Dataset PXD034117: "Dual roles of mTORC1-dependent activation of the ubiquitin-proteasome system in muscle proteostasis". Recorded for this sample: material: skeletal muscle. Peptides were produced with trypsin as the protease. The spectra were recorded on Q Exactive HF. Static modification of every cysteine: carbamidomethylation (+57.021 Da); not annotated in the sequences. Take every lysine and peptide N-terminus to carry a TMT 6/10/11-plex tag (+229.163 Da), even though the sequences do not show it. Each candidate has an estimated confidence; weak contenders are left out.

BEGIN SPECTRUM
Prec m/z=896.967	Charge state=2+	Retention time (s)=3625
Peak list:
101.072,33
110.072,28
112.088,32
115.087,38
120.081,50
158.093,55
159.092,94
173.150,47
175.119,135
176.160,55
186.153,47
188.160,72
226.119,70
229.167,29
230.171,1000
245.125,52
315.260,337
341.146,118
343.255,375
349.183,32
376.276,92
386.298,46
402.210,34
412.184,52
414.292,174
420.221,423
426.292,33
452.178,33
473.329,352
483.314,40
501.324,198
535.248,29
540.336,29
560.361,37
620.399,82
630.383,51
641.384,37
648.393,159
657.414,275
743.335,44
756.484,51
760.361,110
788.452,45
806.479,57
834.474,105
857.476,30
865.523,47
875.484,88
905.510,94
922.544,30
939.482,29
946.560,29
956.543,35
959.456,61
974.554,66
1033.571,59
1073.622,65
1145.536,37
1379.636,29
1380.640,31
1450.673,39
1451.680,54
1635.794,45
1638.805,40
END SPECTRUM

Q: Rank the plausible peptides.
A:
- LASFWAQPQDASSR (confidence 99%)

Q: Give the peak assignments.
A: [(101.07, "imm Q"), (112.09, "imm R-NH3"), (120.08, "imm F"), (158.09, "y1-NH3"), (159.09, "imm W"), (175.12, "y1"), (226.12, "int. QP"), (230.17, "tag ion"), (245.13, "y2-NH3"), (315.26, "a1"), (341.15, "int. PQD"), (343.26, "b1"), (349.18, "y3"), (386.30, "a2"), (402.21, "y4-H2O"), (412.18, "int. PQDA"), (414.29, "b2"), (420.22, "y4"), (473.33, "a3"), (483.31, "b3-H2O"), (501.32, "b3"), (535.25, "y5"), (620.40, "a4"), (630.38, "b4-H2O"), (648.39, "b4"), (743.34, "y7-NH3"), (760.36, "y7"), (806.48, "a5"), (834.47, "b5"), (905.51, "b6"), (959.46, "y9"), (1033.57, "b7"), (1145.54, "y10"), (1379.64, "y12"), (1380.64, "y12 iso1"), (1450.67, "y13"), (1451.68, "y13 iso1")]
Probable second peptide in the scan: IM(+15.99)NTFSVVPSPK (2+), giving y1 376.28, y3 560.36, y4 657.41, y5 756.48, b6 939.48